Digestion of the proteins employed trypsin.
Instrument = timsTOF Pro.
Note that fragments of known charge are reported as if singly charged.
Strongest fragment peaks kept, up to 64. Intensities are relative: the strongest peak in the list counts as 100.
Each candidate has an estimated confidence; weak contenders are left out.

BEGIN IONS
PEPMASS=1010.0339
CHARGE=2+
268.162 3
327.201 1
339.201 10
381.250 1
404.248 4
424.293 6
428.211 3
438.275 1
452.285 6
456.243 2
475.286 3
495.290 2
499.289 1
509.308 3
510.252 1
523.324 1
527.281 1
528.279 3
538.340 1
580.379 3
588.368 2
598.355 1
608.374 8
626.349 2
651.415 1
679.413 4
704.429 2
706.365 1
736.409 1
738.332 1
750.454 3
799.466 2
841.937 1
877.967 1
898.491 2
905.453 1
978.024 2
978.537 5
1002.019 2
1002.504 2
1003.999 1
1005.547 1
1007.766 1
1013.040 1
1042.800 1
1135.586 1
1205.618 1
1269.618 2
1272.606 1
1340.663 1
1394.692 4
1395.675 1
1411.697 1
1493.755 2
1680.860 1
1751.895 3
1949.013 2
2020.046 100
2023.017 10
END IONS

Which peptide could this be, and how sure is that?
APVAIGVAAM[+15.9949]STAQM[+15.9949]LASGLK 99%

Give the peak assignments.
  268.162 b3
  339.201 b4
  381.250 PVAI internal
  404.248 y4
  424.293 a5
  452.285 b5
  475.286 y5
  509.308 b6
  580.379 a7
  588.368 y6
  608.374 b7
  651.415 a8
  679.413 b8
  750.454 b9
  799.466 y8-CH4SO
  1205.618 y12-CH4SO
  1269.618 y12
  1340.663 y13
  1411.697 y14
  1680.860 y17
  1751.895 y18

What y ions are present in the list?
y4, y5, y6, y12, y13, y14, y17 and y18.